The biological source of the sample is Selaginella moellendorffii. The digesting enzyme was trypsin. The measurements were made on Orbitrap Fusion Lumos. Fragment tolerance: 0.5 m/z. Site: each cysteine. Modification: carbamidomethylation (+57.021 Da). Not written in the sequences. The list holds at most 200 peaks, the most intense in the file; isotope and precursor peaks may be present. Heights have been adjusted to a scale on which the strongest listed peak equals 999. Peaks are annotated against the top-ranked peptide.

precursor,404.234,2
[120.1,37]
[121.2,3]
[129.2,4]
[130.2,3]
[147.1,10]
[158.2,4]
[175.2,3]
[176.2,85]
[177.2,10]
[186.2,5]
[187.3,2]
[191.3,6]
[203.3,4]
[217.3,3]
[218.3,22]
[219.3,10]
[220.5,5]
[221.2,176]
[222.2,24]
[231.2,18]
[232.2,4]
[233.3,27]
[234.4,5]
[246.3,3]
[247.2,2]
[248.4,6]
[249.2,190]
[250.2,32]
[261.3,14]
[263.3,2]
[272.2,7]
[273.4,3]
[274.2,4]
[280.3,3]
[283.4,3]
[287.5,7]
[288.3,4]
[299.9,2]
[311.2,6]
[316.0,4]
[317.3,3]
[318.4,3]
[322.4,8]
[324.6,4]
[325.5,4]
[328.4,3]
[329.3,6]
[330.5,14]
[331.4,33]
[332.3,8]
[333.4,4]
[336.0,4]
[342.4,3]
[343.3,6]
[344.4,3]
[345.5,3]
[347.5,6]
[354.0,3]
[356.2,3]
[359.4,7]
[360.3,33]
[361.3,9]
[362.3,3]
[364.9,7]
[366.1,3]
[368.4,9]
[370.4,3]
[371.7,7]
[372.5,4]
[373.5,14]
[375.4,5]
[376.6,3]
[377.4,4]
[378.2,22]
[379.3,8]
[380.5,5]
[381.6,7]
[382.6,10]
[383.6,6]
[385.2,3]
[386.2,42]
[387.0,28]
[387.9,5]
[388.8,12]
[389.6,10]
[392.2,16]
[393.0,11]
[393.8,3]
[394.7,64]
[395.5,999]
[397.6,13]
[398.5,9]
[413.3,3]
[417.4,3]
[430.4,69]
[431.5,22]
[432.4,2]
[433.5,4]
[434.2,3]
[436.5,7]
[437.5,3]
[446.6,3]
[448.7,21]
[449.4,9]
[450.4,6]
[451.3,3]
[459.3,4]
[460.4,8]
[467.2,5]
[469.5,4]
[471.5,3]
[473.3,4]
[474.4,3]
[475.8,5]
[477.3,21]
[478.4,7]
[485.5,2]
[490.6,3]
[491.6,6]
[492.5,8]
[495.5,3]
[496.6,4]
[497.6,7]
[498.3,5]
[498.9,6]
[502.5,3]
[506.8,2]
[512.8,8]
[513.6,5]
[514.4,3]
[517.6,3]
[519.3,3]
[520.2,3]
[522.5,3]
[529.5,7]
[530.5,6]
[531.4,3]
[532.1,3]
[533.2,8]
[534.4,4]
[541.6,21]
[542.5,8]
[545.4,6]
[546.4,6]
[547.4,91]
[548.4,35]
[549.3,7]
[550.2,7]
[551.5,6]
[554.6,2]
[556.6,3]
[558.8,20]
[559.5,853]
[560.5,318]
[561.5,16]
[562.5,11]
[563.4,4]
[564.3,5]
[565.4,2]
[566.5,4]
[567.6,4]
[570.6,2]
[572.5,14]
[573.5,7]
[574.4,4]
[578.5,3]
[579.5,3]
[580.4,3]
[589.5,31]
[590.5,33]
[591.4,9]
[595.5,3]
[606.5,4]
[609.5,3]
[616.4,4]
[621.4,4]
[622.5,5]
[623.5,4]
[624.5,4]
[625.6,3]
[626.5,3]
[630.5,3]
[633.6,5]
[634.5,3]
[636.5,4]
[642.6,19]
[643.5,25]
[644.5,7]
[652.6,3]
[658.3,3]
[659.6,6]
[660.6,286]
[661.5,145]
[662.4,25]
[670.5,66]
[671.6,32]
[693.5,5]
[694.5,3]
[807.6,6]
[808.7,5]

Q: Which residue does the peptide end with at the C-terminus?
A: Lysine, symbol K.

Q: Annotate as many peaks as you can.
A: 218.3 [y2]; 221.2 [a2]; 249.2 [b2]; 331.4 [y3]; 360.3 [b3-H2O]; 361.3 [b3-H2O isotope]; 378.2 [b3]; 379.3 [b3 isotope]; 395.5 [p-H2O^2+]; 430.4 [y4]; 431.5 [y4 isotope]; 477.3 [b4]; 478.4 [b4 isotope]; 559.5 [y5]; 560.5 [y5 isotope]; 590.5 [b5]; 591.4 [b5 isotope]; 660.6 [y6]; 661.5 [b6]; 662.4 [b6 isotope]

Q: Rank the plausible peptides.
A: FTEVLAK [high]

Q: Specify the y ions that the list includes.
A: y2, y3, y4, y5 and y6.

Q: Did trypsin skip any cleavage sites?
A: No, none.